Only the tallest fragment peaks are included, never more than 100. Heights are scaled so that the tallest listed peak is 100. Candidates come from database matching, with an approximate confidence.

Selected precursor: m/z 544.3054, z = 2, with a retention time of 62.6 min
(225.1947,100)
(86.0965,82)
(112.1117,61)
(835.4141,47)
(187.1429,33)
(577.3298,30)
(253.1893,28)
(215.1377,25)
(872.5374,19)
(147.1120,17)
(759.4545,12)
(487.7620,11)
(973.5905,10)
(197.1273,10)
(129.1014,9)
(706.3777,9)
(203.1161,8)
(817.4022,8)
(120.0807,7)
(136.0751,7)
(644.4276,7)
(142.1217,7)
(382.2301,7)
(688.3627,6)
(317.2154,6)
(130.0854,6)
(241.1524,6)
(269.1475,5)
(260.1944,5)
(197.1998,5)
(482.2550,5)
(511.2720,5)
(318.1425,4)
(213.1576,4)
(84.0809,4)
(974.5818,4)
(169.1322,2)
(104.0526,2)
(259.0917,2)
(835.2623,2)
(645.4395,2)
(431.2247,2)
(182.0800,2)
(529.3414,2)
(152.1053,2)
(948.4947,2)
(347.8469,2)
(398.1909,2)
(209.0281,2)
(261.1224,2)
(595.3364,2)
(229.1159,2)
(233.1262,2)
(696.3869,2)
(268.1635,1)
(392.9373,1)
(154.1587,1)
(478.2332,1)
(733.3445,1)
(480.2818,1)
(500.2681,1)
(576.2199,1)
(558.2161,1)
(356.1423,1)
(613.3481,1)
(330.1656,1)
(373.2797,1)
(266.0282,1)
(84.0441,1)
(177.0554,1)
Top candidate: [Delta:H(2)C(2)]-LLEEPYGLK
ID confidence: very likely
Competing matches: none in contention
Mods: an acetaldehyde adduct on the N-terminus | Error: +0.1 ppm | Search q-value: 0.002 | Precursor neutral mass: 1086.596 Da
Ions assigned: 84.0441 immonium E-H2O | 84.0809 immonium K-NH3 | 86.0965 immonium L/I | 112.1117 a1 | 129.1014 y1-H2O | 130.0854 y1-NH3 | 136.0751 immonium Y | 147.1120 y1 | 225.1947 a2 | 233.1262 int PY-CO | 253.1893 b2 | 259.0917 int EE | 260.1944 y2 | 261.1224 int PY | 317.2154 y3 | 318.1425 int PYG | 356.1423 int EEP | 382.2301 b3 | 431.2247 int PYGL | 480.2818 y4 | 511.2720 b4 | 577.3298 y5 | 688.3627 y6-H2O | 706.3777 y6 | 817.4022 y7-H2O | 835.4141 y7 | 948.4947 y8

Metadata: Species of origin: Saccharomyces cerevisiae. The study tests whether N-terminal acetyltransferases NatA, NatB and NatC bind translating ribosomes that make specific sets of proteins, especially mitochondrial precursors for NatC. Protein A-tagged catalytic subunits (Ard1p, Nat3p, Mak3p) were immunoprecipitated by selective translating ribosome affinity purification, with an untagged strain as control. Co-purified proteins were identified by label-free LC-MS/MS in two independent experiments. Sample conditions: strain: BY4741; material: cells; genotype: NAT3-protein A tagged; treatment: bait Nat3p (NatB); extract: IgG affinity purification of translating ribosomes (sel-TRAP). Proteins were digested with trypsin. Fragmentation was carried out by HCD, with Q Exactive as the instrument.